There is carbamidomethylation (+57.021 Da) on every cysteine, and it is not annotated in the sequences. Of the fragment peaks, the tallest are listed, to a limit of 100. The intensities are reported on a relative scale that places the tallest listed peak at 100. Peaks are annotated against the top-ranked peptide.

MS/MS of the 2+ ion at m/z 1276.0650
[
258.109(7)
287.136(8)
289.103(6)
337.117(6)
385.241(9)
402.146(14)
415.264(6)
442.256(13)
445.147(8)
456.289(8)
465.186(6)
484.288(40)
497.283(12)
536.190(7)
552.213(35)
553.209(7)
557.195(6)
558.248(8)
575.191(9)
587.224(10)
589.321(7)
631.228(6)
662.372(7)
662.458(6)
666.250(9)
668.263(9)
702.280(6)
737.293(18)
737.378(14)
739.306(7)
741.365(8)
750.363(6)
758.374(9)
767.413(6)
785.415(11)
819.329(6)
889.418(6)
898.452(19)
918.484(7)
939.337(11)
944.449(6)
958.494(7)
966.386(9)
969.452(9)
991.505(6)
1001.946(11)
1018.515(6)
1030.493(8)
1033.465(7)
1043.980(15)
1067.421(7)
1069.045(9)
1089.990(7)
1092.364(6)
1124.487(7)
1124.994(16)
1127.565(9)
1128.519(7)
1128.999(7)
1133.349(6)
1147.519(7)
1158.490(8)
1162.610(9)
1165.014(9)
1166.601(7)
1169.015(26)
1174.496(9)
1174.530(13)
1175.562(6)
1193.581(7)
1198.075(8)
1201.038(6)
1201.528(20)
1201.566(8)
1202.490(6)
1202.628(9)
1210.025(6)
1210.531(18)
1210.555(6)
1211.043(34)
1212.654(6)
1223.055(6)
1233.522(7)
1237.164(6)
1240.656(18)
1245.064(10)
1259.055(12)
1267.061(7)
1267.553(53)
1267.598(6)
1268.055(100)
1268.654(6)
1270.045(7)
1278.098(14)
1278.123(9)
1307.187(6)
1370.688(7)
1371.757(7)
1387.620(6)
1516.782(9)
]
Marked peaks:
1268.055	precursor-17^2+ iso1
1267.553	precursor-17^2+
484.288	b4
552.213	y5
1169.015	y20^2+
1201.528	b21-17^2+
898.452	b7
1240.656	b10
737.293	y7
1043.980	b18^2+
1174.530	b20^2+
939.337	y9
666.250	y6
1127.565	b9
287.136	y3-18
1267.061	precursor-18^2+
1067.421	y10
1201.038	b21-18^2+
1212.654	a10
1210.025	b21^2+
767.413	b6
What it could be:
1. VDLRPWMTQIEDQSDANSCTAN: 99%
PTMs: only the fixed ones
Chemical formula: C104H163N31O40S2
Matched intensity: 40%
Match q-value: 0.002
Precursor neutral mass: 2550.115 Da
Cleavage: one end was not made by the enzyme
Residues whose order the peaks leave open: V1-D2, L3-R4, P5-W6, T8-Q9, E11-D12, S14-D15, C19-T20

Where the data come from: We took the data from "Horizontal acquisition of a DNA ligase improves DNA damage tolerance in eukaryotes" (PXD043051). The sample originates from Adineta vaga. The sample: material: whole animal soluble protein extract. For digestion, trypsin was used. For these measurements the instrument was timsTOF Pro.